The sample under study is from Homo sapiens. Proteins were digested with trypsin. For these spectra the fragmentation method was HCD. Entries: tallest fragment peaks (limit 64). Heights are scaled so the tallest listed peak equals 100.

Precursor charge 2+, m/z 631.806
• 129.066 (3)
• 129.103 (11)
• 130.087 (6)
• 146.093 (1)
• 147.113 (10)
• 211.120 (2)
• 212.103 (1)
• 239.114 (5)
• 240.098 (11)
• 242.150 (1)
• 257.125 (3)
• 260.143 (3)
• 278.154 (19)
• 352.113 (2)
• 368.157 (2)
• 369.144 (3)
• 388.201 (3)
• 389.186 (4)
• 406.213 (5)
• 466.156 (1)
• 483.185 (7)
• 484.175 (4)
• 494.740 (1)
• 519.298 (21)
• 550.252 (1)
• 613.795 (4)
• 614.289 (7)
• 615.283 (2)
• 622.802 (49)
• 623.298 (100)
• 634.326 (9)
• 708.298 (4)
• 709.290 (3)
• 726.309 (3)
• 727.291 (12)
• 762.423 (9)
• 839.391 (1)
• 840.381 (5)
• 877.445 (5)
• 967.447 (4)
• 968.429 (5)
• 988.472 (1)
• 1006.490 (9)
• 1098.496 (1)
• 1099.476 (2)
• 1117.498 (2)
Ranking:
1. QQEDKDIQMK, 99%
Modified residues: none
Molecular formula: C51H87N15O20S
Share of listed intensity explained: 90%
Backbone bonds with an ion: 8 of 9
Protein: Disabled homolog 2-interacting protein (DAB2IP, Q5VWQ8)
Position in protein: 1091-1100
Order taken from the database: none
Peak assignments:
147.113 y1
278.154 y2
406.213 y3
519.298 y4
634.326 y5
762.423 y6
877.445 y7
1006.490 y8
257.125 b2
129.103 y1-H2O
130.087 y1-NH3
260.143 y2-H2O
388.201 y3-H2O
389.186 y3-NH3
988.472 y8-H2O
494.740 y8-H2O^2
239.114 b2-H2O
240.098 b2-NH3
368.157 b3-H2O
369.144 b3-NH3
483.185 b4-H2O
726.309 b6-H2O
727.291 b6-NH3
839.391 b7-H2O
840.381 b7-NH3
967.447 b8-H2O
968.429 b8-NH3
1098.496 b9-H2O
1099.476 b9-NH3
622.802 precursor-H2O^2
623.298 precursor-NH3^2
242.150 internal IQ